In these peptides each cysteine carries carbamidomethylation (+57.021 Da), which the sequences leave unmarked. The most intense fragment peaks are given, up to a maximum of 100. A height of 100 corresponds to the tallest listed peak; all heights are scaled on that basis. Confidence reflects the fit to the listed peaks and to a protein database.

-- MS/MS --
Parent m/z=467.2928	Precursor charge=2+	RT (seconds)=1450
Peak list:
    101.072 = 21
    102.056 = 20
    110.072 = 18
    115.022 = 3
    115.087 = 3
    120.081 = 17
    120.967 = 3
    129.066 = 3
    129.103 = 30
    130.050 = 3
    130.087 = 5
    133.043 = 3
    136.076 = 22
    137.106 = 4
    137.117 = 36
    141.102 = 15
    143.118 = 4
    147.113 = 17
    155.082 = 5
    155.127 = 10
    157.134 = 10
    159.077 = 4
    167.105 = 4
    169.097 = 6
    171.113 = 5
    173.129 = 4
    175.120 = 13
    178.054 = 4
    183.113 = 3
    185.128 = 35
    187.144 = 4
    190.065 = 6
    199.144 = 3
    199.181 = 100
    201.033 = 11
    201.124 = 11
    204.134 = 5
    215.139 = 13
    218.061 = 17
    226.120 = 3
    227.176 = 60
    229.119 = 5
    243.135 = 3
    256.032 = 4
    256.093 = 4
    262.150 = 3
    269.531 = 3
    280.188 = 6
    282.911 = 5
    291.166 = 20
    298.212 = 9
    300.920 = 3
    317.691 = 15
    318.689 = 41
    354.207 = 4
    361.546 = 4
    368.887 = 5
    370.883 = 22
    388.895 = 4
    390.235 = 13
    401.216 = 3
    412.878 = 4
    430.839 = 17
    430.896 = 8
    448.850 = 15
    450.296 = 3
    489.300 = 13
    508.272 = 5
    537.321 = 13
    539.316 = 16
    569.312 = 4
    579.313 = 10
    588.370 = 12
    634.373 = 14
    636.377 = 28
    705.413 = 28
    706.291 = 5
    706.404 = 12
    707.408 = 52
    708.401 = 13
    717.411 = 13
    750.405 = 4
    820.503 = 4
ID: LLR[Label:13C(6)15N(4)]ENLR[Label:13C(6)15N(4)] - low
Precursor neutral mass: 932.571 Da
Explained peaks: 102.056 [imm E], 185.128 [y1], 199.181 [a2], 227.176 [b2], 262.150 [y4-H2O 2+], 298.212 [y2], 318.689 [b5 2+], 354.207 [y5 2+], 636.377 [b5], 707.408 [y5], 820.503 [y6]

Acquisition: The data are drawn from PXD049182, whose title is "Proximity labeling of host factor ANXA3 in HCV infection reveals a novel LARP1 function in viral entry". SILAC-labeled Huh7.5 cells, biotin labeling, streptavidin pull-down of mixed light/heavy lysates, SDS-PAGE and in-gel trypsin digestion; nanoAcquity C18 60 min gradient, Q Exactive DDA top15 HCD. Sample conditions: organism: Homo sapiens; hepatitis C virus; strain: Huh7.5; material: cell lysate streptavidin pull-down; extract: biotinylated proteins, streptavidin enrichment, in-gel trypsin digest. The proteins had been digested by trypsin. Instrument: Q Exactive (fragmentation by HCD).